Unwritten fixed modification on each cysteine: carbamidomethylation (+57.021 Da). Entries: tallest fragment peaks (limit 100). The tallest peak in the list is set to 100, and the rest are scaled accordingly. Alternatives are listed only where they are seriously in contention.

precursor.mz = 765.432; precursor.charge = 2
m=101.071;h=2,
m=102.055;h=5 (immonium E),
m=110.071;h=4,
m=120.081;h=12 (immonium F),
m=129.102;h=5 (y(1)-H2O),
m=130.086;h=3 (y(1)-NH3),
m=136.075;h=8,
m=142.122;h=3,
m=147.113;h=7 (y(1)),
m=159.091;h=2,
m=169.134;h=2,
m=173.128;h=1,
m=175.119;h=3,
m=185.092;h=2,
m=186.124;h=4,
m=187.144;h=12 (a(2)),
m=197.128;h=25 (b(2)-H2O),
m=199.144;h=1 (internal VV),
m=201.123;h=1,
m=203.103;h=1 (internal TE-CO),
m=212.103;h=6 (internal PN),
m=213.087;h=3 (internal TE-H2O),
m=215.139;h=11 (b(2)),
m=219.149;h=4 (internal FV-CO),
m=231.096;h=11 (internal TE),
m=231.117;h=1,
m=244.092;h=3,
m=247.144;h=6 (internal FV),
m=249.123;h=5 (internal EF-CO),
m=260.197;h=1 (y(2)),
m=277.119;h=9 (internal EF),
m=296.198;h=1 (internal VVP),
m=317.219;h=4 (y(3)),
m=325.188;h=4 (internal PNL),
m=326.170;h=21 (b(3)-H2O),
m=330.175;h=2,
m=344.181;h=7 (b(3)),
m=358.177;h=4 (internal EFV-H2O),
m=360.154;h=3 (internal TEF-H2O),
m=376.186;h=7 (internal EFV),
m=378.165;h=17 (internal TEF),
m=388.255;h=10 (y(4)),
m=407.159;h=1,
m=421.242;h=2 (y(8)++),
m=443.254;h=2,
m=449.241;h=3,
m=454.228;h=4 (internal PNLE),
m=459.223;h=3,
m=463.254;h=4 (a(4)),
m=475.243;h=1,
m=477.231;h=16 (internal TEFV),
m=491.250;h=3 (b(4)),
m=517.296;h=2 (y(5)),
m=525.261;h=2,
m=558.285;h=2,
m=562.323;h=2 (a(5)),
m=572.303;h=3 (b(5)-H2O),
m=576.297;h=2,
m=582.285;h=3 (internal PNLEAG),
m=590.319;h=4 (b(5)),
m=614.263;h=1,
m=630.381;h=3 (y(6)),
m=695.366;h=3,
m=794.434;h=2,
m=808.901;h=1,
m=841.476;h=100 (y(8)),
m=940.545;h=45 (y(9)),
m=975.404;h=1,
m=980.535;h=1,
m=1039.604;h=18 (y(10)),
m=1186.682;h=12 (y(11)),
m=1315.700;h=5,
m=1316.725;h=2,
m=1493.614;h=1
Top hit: ITEFVVPNLEAGLK [99%]
Protein match: Titin isoform X1 (ttn.1, A0AC58GHJ4)
Order not shown by the fragments: I1-T2, P7-N8

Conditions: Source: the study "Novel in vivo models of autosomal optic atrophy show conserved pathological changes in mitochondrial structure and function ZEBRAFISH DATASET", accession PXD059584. The biological material was derived from Danio rerio. Conditions of this sample: material: larval heads. The proteins had been digested by trypsin. The peptides were measured on Q Exactive. Multiply charged fragments may be listed at their singly charged m/z, since the data were charge-deconvoluted.